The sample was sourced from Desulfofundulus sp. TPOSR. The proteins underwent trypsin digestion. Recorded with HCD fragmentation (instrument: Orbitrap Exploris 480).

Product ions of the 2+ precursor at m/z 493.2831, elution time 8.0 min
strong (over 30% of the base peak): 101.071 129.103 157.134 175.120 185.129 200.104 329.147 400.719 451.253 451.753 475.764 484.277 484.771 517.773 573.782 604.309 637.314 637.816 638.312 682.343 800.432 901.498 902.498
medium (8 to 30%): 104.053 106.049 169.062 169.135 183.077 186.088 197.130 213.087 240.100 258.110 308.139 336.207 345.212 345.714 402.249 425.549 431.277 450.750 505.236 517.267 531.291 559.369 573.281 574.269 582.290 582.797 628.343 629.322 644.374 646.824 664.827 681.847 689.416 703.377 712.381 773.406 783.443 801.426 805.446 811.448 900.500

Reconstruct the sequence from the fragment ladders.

With m/z 493.2831 and charge 2+, the precursor has a neutral mass of 984.552 Da.

Reading the y ions from the C-terminus, with water plus a proton (19.018) as the start:
y1 175.120: +156.102 = R
y3 402.249: +227.129 = maybe A + R, or L/I + N, or Q + V; order not shown
y4 531.291: +129.042 = E
y5 644.374: +113.083 = L/I
Subtracting the last y ion from MH+: 341.18 = a gap, left open

The b series is read from the N-terminus and starts from a proton (1.007):
b2 186.088: +185.081 = maybe A + N, or G + Q; order not shown
b? 712.381: +526.293 = a gap, left open
b? 811.448: +99.067 = V
From: last b ion; to: whole peptide (MH+ - H2O); difference: 156.10 = R

b 186.088 plus y 644.374 differs from the neutral mass plus two protons by 156.10 = R
b 712.381 plus y 402.249 differs from the neutral mass plus two protons by 128.06 = Q

Sequence with mass gaps: <185.081>RLEQVR. Read L as L or I.

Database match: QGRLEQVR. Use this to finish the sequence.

The gap of 185.081 is QG, calculated 185.080.
Its calculated mass is 984.546 Da, and the precursor gives 984.552.

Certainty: 99%
Annotated peaks: 101.071 is a1, 169.062 is b2-NH3, 175.120 is y1, 186.088 is b2, 402.249 is y3, 484.277 is parent-H2O++, 484.771 is parent-NH3++, 531.291 is y4, 644.374 is y5, 712.381 is b6, 811.448 is b7